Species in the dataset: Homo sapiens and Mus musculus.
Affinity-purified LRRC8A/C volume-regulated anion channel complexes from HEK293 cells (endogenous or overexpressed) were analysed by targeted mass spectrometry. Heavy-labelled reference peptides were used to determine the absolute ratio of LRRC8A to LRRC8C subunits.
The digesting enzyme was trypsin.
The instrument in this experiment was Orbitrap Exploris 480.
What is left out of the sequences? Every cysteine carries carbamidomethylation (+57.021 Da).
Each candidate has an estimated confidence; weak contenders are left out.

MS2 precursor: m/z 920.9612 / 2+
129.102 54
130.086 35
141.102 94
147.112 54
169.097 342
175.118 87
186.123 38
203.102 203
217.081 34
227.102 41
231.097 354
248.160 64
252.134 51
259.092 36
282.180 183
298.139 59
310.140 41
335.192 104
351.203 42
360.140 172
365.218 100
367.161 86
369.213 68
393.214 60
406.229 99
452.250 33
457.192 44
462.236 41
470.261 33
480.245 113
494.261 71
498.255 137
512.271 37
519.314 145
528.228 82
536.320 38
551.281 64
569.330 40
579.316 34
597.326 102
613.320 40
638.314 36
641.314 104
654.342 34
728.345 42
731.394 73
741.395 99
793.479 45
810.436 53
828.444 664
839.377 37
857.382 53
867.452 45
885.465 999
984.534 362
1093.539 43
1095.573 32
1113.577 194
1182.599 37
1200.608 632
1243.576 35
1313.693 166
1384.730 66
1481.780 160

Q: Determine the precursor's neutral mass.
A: The m/z less the proton mass (1.00728), all multiplied by 2, is 1839.908 Da.

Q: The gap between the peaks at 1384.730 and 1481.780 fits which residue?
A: The observed gap, 97.050, agrees with the residue mass of proline (P), 97.053.

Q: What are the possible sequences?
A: TEEPALSEVGPPDLASTK (99%)

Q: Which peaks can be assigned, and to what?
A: 147.11 [y1]; 248.16 [y2]; 335.19 [y3]; 406.23 [y4]; 519.31 [y5]; 731.39 [y7]; 828.44 [y8]; 885.47 [y9]; 984.53 [y10]; 1113.58 [y11]; 1200.61 [y12]; 1313.69 [y13]; 1384.73 [y14]; 1481.78 [y15]; 741.40 [y15++]; 231.10 [b2]; 360.14 [b3]; 457.19 [b4]; 528.23 [b5]; 641.31 [b6]; 728.35 [b7]; 857.38 [b8]; 129.10 [y1-H2O]; 130.09 [y1-NH3]; 810.44 [y8-H2O]; 867.45 [y9-H2O]; 1095.57 [y11-H2O]; 1182.60 [y12-H2O]; 839.38 [b8-H2O]; 203.10 [a2]; 613.32 [a6]; 141.10 [internal PA-CO]; 169.10 [internal PA]; 217.08 [internal SE]; 227.10 [internal EP]; 252.13 [internal GPP]; 259.09 [internal EE]; 282.18 [internal PAL]; 298.14 [internal EPA]; 310.14 [internal PPD]; 351.20 [internal VGPP]; 367.16 [internal GPPD]; 369.21 [internal PALS]; 494.26 [internal PPDLA]; 498.26 [internal PALSE]; 597.33 [internal PALSEV]

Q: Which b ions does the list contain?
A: b2, b3, b4, b5, b6, b7 and b8.

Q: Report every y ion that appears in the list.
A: y1, y2, y3, y4, y5, y7, y8, y9, y10, y11, y12, y13, y14 and y15.

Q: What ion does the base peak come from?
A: The m/z 885.465 peak is y9, meaning the last 9 residues (GPPDLASTK), charge 1+.

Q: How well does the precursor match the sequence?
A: From the calculated m/z, 920.9624, an error of -1.3 ppm follows.